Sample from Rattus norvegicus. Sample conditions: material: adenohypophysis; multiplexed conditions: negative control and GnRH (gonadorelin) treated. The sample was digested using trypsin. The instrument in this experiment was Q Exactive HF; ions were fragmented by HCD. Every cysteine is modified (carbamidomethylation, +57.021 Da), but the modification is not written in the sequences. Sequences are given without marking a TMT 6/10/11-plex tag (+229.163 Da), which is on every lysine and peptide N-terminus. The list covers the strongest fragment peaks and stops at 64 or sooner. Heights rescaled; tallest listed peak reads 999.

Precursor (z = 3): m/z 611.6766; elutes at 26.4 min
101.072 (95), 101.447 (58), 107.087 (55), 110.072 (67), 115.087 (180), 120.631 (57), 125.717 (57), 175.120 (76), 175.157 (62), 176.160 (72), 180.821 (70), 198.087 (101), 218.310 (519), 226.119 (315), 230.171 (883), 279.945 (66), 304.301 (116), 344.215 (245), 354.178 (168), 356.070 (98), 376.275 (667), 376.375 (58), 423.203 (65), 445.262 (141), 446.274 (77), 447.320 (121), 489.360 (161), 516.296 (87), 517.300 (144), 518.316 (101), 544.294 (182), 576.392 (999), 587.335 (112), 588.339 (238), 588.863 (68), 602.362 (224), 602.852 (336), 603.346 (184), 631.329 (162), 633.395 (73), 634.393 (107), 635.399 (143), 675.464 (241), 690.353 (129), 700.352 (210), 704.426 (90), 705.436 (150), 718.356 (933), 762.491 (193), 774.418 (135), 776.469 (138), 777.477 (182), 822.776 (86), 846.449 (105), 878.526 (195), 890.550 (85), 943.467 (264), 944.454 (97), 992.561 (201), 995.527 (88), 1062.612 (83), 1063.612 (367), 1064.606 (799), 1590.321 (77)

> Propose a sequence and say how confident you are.
AQDSSPQQSVSLK
Estimated probability: 0.99

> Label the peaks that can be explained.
{"376.28": "y1", "489.36": "y2", "576.39": "y3", "675.46": "y4", "762.49": "y5", "890.55": "y6", "544.29": "b3", "631.33": "b4", "718.36": "b5", "943.47": "b7", "700.35": "b5-18", "516.30": "a3", "354.18": "int(PQQ)", "101.07": "immonium Q", "230.17": "whole tag"}

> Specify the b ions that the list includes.
b3, b4, b5 and b7.

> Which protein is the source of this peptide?
Deoxynucleotidyltransferase, terminal, interacting protein 2 (Dnttip2, D3ZHM7), residues 332 to 344 (shared; other genes: 1).

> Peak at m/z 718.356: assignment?
The ion observed at m/z 718.356 is b5. It represents the first 5 residues (AQDSS), charge 1+.